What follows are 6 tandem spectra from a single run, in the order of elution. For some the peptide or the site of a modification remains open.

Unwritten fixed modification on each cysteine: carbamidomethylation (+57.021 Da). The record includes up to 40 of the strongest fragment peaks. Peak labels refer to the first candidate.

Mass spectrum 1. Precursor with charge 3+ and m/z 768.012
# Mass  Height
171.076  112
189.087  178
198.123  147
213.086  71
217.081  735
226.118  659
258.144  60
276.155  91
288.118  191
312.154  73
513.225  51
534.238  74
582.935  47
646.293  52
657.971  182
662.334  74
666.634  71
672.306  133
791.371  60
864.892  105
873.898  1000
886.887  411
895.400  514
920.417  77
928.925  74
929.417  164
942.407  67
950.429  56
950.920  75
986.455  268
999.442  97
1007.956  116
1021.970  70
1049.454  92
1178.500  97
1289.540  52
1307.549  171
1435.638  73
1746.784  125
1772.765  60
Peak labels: 189.087 a2; 198.123 internal PQ-28; 213.086 internal PD; 217.081 b2; 226.118 internal PQ; 258.144 y2-18; 276.155 y2; 288.118 b3; 312.154 internal PDV; 513.225 b5; 534.238 y4; 662.334 y5; 672.306 y16(3+); 791.371 y6; 886.887 y14-17(2+); 895.400 y14(2+); 920.417 y7; 950.429 y15-18(2+); 950.920 y15-17(2+); 999.442 y16-17(2+); 1007.956 y16(2+); 1049.454 y8; 1178.500 y9; 1289.540 y10-18; 1307.549 y10; 1772.765 y14-17
Proposed peptides: {"TDAPQPDVK[Carbamyl]EEEEEKEEEK": "possible, 50%"}

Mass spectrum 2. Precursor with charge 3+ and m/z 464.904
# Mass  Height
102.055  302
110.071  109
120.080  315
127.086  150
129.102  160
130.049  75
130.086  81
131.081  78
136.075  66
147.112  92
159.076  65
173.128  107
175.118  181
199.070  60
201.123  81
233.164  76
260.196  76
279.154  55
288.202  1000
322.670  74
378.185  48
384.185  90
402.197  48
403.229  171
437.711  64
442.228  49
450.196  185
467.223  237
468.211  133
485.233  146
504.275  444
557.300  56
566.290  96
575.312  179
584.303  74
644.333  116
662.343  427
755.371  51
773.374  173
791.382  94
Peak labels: 102.055 a1; 131.081 internal SA-28; 159.076 internal SA; 173.128 internal TV-28; 175.118 y1; 201.123 internal TV; 279.154 y5-18(2+); 288.202 y2; 322.670 y6-18(2+); 384.185 b3-18; 402.197 b3; 403.229 y3; 485.233 b4-18; 504.275 y4; 557.300 y5-18; 575.312 y5; 584.303 b5-18; 644.333 y6-18; 662.343 y6; 773.374 y7-18; 791.382 y7
Proposed peptides: {"ETK[Carbamyl]TVESATDIR": "likely, 80%", "[Carbamyl]-ETKTVESATDIR": "unlikely, 10%"}
Species: Canis lupus

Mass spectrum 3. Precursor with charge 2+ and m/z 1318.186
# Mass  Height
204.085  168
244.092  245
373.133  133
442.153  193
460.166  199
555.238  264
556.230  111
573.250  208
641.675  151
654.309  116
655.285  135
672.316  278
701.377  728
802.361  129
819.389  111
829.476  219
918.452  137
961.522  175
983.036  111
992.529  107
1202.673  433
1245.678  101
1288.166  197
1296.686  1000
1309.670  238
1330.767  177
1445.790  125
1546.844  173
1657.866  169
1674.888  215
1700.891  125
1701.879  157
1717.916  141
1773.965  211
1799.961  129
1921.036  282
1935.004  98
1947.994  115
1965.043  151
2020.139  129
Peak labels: -
Proposed peptides: unknown

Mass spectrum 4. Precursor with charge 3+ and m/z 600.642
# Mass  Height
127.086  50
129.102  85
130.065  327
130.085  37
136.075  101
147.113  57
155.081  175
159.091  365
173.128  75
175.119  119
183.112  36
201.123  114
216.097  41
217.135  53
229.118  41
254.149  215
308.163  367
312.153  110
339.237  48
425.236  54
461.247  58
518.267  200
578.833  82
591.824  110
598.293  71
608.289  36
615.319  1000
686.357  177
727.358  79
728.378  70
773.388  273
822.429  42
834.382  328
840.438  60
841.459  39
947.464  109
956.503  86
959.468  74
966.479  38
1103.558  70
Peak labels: 127.086 internal PG-28; 155.081 internal PG; 159.091 imm W; 173.128 a2; 175.119 y1; 183.112 b2-18; 201.123 b2; 216.097 internal TN; 229.118 internal DL; 308.163 y6(2+); 312.153 internal PVD; 425.236 internal PVDL; 461.247 y4; 518.267 y5; 598.293 y6-17; 615.319 y6; 686.357 y7; 727.358 b7; 773.388 y8; 822.429 b8-18; 840.438 b8; 959.468 y9
Proposed peptides: {"VTTNPVDLWSAPGSQAR via the M+1 peak": "confident, 99%"}
Calculated mass: 1797.9010 Da | Intensity explained: 65%

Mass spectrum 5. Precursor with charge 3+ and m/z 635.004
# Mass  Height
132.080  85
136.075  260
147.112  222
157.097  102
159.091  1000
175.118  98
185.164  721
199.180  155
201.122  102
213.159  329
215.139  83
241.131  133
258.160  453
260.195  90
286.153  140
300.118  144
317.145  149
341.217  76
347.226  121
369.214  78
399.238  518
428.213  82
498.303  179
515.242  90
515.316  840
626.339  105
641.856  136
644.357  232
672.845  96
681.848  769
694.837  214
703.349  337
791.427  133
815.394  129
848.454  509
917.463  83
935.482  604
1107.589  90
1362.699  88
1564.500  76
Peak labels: 147.112 y1; 159.091 imm W; 185.164 a2; 201.122 y4-17(2+); 213.159 b2; 258.160 y5(2+); 260.195 y2; 286.153 internal VW; 300.118 internal PSD; 347.226 y3; 369.214 internal PASL; 399.238 b3; 498.303 b4; 515.316 y5; 626.339 y6-18; 644.357 y6; 694.837 b12(2+); 703.349 y13(2+); 791.427 y7; 848.454 y8; 917.463 y9-18; 935.482 y9
Proposed peptides: {"LVWVPSDK[Carbamyl]SGFEPASLK": "probable, 90%"}
Calculated mass: 1901.9887 Da | Intensity explained: 73% | Species: Canis lupus

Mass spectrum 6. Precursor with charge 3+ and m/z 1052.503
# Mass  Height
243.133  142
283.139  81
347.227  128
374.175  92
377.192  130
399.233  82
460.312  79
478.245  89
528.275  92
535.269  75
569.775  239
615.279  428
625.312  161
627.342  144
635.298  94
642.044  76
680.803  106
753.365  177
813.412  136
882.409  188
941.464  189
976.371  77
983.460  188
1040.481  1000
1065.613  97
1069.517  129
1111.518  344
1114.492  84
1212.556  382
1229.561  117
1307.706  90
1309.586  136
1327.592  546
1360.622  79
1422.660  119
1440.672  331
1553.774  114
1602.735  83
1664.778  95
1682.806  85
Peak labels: 243.133 internal LE; 283.139 b2-17; 374.175 internal MLE; 377.192 y3; 399.233 b3; 478.245 y4; 528.275 b4; 535.269 b9(2+); 615.279 b10(2+); 625.312 y5; 627.342 b5; 680.803 b11(2+); 753.365 y6; 813.412 b7; 882.409 y7; 941.464 b8; 983.460 y8; 1040.481 y9; 1069.517 b9; 1111.518 y10; 1212.556 y11; 1229.561 b10; 1309.586 y12-18; 1327.592 y12; 1360.622 b11; 1422.660 y13-18; 1440.672 y13; 1553.774 y14; 1602.735 b13; 1664.778 y15-18; 1682.806 y15
Proposed peptides: {"[Carbamyl]-KQVEVDAQQCMLEILDTAGTEQFTAMR": "likely, 80%", "K[Carbamyl]QVEVDAQQCMLEILDTAGTEQFTAMR": "unlikely, 10%"}
Species: Canis lupus

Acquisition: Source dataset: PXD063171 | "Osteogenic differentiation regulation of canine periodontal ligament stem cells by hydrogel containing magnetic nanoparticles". The biological source of the sample is Canis lupus lupus. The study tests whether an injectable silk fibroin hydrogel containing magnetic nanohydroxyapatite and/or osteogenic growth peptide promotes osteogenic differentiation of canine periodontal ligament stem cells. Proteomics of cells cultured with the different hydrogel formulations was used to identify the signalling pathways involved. Sample conditions: material: periodontal ligament stem cells. Peptides were generated by digestion with trypsin. Mass spectrometer used: Q Exactive.